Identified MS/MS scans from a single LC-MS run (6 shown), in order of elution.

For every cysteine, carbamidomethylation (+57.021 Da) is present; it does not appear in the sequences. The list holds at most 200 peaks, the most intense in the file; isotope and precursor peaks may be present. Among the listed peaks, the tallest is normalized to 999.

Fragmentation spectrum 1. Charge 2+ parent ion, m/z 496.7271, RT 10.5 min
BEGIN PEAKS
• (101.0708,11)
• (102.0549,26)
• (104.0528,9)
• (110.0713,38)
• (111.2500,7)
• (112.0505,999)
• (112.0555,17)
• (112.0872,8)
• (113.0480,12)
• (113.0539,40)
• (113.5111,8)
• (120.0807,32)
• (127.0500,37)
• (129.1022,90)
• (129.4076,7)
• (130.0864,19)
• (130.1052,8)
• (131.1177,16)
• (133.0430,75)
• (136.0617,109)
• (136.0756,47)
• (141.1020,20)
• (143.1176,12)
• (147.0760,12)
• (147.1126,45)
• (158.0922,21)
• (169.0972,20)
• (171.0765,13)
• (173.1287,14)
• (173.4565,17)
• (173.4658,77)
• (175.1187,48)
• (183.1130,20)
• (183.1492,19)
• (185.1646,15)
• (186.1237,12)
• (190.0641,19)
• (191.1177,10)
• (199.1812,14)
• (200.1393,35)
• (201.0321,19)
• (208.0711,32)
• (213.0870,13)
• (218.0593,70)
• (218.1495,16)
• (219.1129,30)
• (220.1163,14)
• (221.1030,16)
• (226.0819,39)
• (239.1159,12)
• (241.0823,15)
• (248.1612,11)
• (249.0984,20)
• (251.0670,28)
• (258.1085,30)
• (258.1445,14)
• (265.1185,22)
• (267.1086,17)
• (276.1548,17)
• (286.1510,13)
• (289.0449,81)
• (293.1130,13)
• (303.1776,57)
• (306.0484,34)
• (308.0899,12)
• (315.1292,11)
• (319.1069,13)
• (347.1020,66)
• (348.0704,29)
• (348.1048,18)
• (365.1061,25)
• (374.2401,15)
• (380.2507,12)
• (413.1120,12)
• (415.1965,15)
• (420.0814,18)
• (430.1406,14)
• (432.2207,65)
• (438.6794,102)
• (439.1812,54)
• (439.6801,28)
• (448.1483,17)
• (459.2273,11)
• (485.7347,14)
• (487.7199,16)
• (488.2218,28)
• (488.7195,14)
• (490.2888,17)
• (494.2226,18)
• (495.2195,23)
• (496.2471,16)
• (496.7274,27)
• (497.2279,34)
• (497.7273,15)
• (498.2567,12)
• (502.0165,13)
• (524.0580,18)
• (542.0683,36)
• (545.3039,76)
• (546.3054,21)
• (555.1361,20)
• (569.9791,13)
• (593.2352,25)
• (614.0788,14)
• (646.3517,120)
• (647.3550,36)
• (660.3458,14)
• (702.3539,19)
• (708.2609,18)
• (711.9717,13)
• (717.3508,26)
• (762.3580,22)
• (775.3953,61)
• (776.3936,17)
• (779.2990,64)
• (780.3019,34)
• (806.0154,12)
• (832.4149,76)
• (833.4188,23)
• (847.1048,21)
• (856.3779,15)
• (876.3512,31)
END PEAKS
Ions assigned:
| m/z | ion |
|---|---|
| 175.1187 | y(1) |
| 303.1776 | y(2) |
| 432.2207 | y(3) |
| 545.3039 | y(4) |
| 646.3517 | y(5) |
| 775.3953 | y(6) |
| 832.4149 | y(7) |
| 218.0593 | b(2) |
| 347.1020 | b(3) |
| 448.1483 | b(4) |
| 158.0922 | y(1)-NH3 |
| 286.1510 | y(2)-NH3 |
| 415.1965 | y(3)-NH3 |
| 430.1406 | b(4)-H2O |
| 133.0430 | a(1) |
| 190.0641 | a(2) |
| 319.1069 | a(3) |
| 487.7199 | precursor-H2O 2+ |
| 496.7274 | precursor 2+ |
| 101.0708 | imm(Q) |
| 102.0549 | imm(E) |
| 112.0872 | imm(R-NH3) |
| 348.1048 | b(3) iso1 |
| 546.3054 | y(4) iso1 |
| 647.3550 | y(5) iso1 |
| 776.3936 | y(6) iso1 |
| 833.4188 | y(7) iso1 |
Call: CGETLEQR, 0.99
PTMs: only the fixed ones | Error: +0.4 ppm | Share of listed intensity explained: 24% | Specificity: one end was not made by the enzyme

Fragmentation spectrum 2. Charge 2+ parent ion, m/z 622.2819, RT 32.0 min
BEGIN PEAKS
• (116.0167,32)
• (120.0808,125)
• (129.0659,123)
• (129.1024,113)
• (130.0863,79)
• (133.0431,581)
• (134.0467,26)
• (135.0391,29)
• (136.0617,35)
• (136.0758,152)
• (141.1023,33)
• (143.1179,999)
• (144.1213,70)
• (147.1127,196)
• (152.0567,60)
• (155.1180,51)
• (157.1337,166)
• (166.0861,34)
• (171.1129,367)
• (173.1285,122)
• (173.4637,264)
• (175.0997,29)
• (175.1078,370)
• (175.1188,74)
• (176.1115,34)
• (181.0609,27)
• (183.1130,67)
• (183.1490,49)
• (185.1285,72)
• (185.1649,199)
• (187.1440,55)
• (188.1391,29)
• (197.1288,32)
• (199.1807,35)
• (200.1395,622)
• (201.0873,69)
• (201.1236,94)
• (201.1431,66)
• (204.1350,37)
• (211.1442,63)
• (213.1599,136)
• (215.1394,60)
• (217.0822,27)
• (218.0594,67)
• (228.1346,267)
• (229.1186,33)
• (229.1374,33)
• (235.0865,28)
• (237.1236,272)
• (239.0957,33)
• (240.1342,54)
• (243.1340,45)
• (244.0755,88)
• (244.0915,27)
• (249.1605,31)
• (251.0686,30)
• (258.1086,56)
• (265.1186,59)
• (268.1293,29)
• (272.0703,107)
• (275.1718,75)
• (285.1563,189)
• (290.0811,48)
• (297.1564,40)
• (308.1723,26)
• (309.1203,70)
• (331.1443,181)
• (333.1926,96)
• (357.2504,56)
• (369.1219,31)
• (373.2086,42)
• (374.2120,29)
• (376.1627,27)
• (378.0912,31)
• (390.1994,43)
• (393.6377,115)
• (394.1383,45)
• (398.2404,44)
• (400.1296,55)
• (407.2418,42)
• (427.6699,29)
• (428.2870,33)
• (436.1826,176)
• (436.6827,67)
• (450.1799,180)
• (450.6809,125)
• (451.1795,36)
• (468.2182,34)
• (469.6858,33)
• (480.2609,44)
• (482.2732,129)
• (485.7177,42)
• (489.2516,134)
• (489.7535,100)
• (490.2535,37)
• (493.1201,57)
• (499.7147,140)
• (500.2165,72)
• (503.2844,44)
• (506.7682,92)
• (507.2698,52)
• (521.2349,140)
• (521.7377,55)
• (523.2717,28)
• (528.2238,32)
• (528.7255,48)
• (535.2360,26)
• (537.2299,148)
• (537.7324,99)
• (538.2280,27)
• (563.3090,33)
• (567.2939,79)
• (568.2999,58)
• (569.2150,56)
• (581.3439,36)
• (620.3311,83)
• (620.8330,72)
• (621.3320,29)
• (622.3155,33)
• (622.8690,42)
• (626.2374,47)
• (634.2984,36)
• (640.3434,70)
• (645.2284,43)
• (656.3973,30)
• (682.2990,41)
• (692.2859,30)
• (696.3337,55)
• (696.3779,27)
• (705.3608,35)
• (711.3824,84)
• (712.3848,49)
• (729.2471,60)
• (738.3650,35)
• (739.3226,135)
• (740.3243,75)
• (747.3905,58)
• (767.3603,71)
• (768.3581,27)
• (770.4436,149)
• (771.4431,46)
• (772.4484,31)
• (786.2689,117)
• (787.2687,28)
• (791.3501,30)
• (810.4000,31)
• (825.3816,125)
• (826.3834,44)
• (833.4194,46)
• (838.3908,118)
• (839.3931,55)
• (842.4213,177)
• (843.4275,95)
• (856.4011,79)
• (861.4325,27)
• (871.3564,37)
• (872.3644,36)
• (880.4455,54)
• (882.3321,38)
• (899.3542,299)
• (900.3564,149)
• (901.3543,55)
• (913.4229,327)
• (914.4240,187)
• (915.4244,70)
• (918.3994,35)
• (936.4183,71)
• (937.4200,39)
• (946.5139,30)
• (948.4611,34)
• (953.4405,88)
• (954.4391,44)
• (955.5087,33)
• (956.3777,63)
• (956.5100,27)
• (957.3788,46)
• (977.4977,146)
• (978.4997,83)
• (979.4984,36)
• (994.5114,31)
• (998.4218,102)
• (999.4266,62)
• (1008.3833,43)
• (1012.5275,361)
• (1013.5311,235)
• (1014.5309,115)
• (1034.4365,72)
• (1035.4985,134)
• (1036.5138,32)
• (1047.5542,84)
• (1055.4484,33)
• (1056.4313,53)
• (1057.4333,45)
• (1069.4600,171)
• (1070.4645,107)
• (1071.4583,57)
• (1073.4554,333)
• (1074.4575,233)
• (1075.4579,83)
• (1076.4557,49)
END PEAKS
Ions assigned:
| m/z | ion |
|---|---|
| 175.1078 | y(2) |
| 482.2732 | y(5) |
| 581.3439 | y(6) |
| 856.4011 | y(8) |
| 913.4229 | y(9) |
| 1073.4554 | y(10) |
| 537.2299 | y(10) 2+ |
| 171.1129 | b(2) |
| 331.1443 | b(3) |
| 899.3542 | b(8) |
| 450.1799 | b(8) 2+ |
| 956.3777 | b(9) |
| 1069.4600 | b(10) |
| 535.2360 | b(10) 2+ |
| 838.3908 | y(8)-H2O |
| 1055.4484 | y(10)-H2O |
| 528.2238 | y(10)-H2O 2+ |
| 469.6858 | b(9)-H2O 2+ |
| 143.1179 | a(2) |
| 871.3564 | a(8) |
| 308.1723 | int HGI |
| 378.0912 | int CGC |
| 407.2418 | int VHGI |
| 493.1201 | int CGCD |
| 133.0431 | imm(C(cam)) |
| 134.0467 | imm(C(cam)) iso1 |
| 144.1213 | a(2) iso1 |
| 176.1115 | y(2) iso1 |
| 450.6809 | b(8) 2+ iso1 |
| 451.1795 | b(8) 2+ iso2 |
| 537.7324 | y(10) 2+ iso1 |
| 839.3931 | y(8)-H2O iso1 |
| 872.3644 | a(8) iso1 |
| 900.3564 | b(8) iso1 |
| 901.3543 | b(8) iso2 |
| 914.4240 | y(9) iso1 |
| 915.4244 | y(9) iso2 |
| 957.3788 | b(9) iso1 |
| 1070.4645 | b(10) iso1 |
| 1074.4575 | y(10) iso1 |
| 1075.4579 | y(10) iso2 |
| 1076.4557 | y(10) iso3 |
Call: GICGCDVHGIVG, 0.99
PTMs: only the fixed ones | Error: +0.6 ppm | Share of listed intensity explained: 34% | Specificity: one end was not made by the enzyme

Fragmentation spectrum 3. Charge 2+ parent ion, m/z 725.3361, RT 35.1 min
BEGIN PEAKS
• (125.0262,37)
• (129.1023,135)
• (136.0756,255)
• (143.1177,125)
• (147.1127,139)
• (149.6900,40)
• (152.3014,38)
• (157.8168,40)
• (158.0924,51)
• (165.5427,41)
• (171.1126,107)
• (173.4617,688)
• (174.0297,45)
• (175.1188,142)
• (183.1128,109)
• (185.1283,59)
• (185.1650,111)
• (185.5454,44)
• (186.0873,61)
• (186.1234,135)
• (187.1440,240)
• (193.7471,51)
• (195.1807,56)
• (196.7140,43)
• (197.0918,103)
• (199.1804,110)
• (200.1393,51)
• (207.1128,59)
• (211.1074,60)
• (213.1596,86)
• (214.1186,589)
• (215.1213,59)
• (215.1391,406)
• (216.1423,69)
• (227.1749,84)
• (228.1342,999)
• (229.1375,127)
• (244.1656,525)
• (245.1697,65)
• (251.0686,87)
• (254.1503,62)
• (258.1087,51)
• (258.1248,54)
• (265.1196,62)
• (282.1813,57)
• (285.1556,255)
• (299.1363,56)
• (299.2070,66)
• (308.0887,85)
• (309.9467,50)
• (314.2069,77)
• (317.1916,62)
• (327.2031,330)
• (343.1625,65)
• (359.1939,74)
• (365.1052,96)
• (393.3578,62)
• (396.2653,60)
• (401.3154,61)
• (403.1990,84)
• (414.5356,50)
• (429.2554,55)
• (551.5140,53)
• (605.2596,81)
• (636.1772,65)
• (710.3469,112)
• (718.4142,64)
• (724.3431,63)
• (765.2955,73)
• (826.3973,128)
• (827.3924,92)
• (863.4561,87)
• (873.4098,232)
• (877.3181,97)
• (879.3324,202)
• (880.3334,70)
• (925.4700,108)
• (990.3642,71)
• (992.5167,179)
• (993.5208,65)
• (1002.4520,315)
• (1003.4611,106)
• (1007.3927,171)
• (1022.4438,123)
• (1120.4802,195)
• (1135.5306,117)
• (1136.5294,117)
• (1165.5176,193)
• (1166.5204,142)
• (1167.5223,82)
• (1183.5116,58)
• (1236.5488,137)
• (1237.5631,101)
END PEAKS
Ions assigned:
| m/z | ion |
|---|---|
| 147.1127 | y(1) |
| 244.1656 | y(2) |
| 359.1939 | y(3) |
| 605.2596 | y(5) |
| 765.2955 | y(6) |
| 879.3324 | y(7) |
| 1007.3927 | y(8) |
| 1120.4802 | y(9) |
| 228.1342 | b(2) |
| 327.2031 | b(3) |
| 129.1023 | y(1)-H2O |
| 990.3642 | y(8)-NH3 |
| 211.1074 | b(2)-NH3 |
| 200.1393 | a(2) |
| 299.2070 | a(3) |
| 229.1375 | b(2) iso1 |
| 245.1697 | y(2) iso1 |
| 880.3334 | y(7) iso1 |
Call: INVLQNCMDDPK at M+3, 0.90
PTMs: only the fixed ones | Share of listed intensity explained: 29%

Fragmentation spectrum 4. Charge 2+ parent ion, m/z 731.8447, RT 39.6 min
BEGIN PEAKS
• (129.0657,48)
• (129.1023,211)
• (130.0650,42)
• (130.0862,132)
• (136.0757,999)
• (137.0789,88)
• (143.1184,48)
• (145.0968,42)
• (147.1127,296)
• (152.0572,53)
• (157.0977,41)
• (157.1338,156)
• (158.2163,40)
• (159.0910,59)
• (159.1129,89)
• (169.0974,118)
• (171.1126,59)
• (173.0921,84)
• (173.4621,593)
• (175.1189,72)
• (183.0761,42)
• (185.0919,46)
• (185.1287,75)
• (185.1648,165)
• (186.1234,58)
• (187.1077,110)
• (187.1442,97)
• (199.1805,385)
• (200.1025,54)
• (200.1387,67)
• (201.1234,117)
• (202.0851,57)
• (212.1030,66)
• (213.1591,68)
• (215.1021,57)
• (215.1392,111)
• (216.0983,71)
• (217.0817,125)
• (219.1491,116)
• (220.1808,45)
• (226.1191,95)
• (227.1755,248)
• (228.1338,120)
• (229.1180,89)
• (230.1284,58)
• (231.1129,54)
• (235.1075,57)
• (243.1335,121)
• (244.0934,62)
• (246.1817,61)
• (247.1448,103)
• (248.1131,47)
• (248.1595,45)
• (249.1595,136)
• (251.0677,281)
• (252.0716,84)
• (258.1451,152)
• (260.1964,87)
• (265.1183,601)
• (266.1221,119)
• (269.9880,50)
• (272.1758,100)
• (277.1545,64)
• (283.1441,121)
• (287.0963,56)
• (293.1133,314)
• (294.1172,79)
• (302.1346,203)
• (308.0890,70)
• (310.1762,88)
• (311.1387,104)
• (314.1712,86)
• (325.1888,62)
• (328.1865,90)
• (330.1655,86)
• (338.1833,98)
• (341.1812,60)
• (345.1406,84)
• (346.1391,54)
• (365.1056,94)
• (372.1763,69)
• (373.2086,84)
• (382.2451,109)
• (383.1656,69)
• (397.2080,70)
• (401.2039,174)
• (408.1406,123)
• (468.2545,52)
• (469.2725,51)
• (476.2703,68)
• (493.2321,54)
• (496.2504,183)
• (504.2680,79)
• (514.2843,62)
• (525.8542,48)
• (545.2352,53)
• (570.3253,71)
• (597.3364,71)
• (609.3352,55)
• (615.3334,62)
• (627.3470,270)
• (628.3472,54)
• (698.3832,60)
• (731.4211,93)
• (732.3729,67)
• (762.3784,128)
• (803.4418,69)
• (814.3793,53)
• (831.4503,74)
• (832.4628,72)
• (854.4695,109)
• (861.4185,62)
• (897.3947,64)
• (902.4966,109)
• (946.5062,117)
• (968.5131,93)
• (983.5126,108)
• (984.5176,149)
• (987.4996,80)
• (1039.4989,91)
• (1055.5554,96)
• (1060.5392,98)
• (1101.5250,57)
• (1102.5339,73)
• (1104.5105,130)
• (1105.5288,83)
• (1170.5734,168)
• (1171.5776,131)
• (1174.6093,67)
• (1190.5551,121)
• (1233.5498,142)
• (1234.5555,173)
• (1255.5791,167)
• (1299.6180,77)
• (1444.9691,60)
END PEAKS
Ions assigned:
| m/z | ion |
|---|---|
| 382.2451 | y(3) |
| 469.2725 | y(4) |
| 570.3253 | y(5) |
| 627.3470 | y(6) |
| 854.4695 | y(8) |
| 968.5131 | y(9) |
| 1055.5554 | y(10) |
| 1170.5734 | y(11) |
| 1299.6180 | y(12) |
| 293.1133 | b(2) |
| 408.1406 | b(3) |
| 227.1755 | y(2)-H2O |
| 609.3352 | y(6)-H2O |
| 265.1183 | a(2) |
| 338.1833 | int SHL |
| 383.1656 | int GTSH |
| 136.0757 | imm(Y) |
| 137.0789 | imm(Y) iso1 |
| 266.1221 | a(2) iso1 |
| 294.1172 | b(2) iso1 |
| 628.3472 | y(6) iso1 |
| 1171.5776 | y(11) iso1 |
Call: YEDSNNLGTSHLL, 0.95
PTMs: none | Error: +0.9 ppm | Share of listed intensity explained: 27% | Specificity: one end was not made by the enzyme

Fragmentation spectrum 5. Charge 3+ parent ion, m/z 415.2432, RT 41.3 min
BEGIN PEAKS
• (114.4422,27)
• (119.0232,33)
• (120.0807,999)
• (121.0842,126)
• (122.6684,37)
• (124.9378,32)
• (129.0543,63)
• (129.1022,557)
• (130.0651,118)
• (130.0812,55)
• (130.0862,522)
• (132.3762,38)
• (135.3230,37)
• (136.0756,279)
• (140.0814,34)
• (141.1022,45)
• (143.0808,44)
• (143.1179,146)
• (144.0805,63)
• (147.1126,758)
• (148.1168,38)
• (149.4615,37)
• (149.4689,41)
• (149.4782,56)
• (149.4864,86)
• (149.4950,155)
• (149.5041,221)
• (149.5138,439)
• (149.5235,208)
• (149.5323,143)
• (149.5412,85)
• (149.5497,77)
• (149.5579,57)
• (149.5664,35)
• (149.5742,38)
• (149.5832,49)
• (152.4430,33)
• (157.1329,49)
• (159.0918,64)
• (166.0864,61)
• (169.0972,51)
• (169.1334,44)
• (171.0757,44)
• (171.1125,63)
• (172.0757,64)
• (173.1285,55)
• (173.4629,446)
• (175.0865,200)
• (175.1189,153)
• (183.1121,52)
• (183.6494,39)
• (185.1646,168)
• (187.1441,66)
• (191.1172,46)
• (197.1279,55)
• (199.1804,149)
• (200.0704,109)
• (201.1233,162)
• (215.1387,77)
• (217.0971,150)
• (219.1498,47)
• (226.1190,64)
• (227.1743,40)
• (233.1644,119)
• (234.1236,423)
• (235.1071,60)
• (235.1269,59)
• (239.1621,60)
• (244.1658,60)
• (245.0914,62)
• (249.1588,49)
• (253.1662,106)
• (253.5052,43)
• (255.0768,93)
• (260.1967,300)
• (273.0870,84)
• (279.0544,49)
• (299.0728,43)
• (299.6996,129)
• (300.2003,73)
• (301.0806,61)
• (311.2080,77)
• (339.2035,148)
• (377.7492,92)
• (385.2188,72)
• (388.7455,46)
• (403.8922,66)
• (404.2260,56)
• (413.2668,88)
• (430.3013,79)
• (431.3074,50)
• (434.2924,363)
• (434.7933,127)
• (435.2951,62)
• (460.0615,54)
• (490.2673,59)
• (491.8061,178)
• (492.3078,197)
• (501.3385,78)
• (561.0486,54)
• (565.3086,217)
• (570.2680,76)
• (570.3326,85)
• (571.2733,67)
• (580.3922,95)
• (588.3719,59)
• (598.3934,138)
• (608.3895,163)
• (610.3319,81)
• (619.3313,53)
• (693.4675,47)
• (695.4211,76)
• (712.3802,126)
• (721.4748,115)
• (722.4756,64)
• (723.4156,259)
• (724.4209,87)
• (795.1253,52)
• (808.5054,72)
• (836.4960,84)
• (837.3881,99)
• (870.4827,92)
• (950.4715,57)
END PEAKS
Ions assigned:
| m/z | ion |
|---|---|
| 147.1126 | y(1) |
| 260.1967 | y(2) |
| 187.1441 | y(3) 2+ |
| 430.3013 | y(4) |
| 501.3385 | y(5) |
| 598.3934 | y(6) |
| 299.6996 | y(6) 2+ |
| 377.7492 | y(7) 2+ |
| 434.2924 | y(8) 2+ |
| 491.8061 | y(9) 2+ |
| 129.1022 | y(1)-H2O |
| 130.0862 | y(1)-NH3 |
| 245.0914 | b(2)-NH3 |
| 234.1236 | a(2) |
| 226.1190 | int PAG |
| 339.2035 | int PAGI |
| 385.2188 | int DLR |
| 120.0807 | imm(F) |
| 121.0842 | imm(F) iso1 |
| 148.1168 | y(1) iso1 |
| 235.1269 | a(2) iso1 |
| 300.2003 | y(6) 2+ iso1 |
| 434.7933 | y(8) 2+ iso1 |
| 435.2951 | y(8) 2+ iso2 |
| 492.3078 | y(9) 2+ iso1 |
Call: NFDLRPAGIIK, 0.99
PTMs: none | Error: -0.6 ppm | Share of listed intensity explained: 40% | Specificity: one end was not made by the enzyme

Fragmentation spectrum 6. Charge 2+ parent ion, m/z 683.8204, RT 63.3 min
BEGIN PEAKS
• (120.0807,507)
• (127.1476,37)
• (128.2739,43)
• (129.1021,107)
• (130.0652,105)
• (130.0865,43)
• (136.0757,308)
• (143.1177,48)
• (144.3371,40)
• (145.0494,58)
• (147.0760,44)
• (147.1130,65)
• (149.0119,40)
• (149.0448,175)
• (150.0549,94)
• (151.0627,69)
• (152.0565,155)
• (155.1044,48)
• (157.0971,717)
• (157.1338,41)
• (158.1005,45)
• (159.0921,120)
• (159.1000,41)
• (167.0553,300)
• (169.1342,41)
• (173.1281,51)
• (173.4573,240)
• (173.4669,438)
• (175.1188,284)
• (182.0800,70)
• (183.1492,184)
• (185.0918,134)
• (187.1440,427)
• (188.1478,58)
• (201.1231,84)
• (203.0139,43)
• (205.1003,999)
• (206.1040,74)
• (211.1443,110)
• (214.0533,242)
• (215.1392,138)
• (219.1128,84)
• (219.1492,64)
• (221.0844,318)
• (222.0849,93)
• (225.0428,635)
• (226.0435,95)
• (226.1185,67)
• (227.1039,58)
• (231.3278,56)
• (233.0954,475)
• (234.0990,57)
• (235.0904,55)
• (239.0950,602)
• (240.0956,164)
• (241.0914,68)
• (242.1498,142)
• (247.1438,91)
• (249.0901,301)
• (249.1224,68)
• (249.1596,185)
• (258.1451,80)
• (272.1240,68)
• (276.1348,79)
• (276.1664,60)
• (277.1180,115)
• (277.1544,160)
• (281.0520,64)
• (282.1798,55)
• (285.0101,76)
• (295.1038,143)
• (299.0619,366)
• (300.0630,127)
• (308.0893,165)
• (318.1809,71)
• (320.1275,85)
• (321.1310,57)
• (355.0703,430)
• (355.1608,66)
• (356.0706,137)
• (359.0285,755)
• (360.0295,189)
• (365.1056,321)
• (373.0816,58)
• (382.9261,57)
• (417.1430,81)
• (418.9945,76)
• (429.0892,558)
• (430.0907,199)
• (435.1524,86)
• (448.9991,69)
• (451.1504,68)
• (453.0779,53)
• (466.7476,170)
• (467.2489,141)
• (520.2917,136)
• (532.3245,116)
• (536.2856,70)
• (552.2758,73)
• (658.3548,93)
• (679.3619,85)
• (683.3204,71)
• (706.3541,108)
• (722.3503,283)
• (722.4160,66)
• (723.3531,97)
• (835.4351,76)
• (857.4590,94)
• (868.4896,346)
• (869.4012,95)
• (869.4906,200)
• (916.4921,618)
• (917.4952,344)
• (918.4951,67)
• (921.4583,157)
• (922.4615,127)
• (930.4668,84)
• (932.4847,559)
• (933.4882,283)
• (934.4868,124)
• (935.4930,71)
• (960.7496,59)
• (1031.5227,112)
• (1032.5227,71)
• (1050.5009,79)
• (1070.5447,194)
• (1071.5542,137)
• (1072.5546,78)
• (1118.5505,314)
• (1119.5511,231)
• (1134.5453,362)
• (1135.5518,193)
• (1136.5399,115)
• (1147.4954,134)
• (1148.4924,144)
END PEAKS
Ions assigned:
| m/z | ion |
|---|---|
| 175.1188 | y(1) |
| 276.1664 | y(2) |
| 536.2856 | y(4) |
| 722.3503 | y(6) |
| 835.4351 | y(7) |
| 932.4847 | y(8) |
| 466.7476 | y(8) 2+ |
| 1134.5453 | y(10) |
| 233.0954 | b(2) |
| 320.1275 | b(3) |
| 435.1524 | b(4) |
| 658.3548 | y(6)-CH4SO |
| 868.4896 | y(8)-CH4SO |
| 1070.5447 | y(10)-CH4SO |
| 417.1430 | b(4)-H2O |
| 205.1003 | a(2) |
| 206.1040 | a(2) iso1 |
| 234.0990 | b(2) iso1 |
| 467.2489 | y(8) 2+ iso1 |
| 723.3531 | y(6) iso1 |
| 869.4906 | y(8)-CH4SO iso1 |
| 933.4882 | y(8) iso1 |
| 934.4868 | y(8) iso2 |
| 935.4930 | y(8) iso3 |
| 1071.5542 | y(10)-CH4SO iso1 |
| 1072.5546 | y(10)-CH4SO iso2 |
| 1135.5518 | y(10) iso1 |
Call: TMSDPIADM[Oxidation]LTR, 0.99
PTMs: oxidation on M9 | Error: -0.4 ppm | Share of listed intensity explained: 25%

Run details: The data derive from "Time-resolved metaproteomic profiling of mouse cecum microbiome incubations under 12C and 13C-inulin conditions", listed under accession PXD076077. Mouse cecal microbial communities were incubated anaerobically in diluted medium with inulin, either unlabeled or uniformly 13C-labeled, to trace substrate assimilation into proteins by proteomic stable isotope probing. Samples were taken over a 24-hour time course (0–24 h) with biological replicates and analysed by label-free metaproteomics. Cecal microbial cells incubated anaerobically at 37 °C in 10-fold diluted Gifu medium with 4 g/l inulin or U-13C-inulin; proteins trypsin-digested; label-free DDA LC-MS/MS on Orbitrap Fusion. Digestion of the proteins employed trypsin. The peptide ions were fragmented by HCD; the mass spectrometer was Orbitrap Fusion.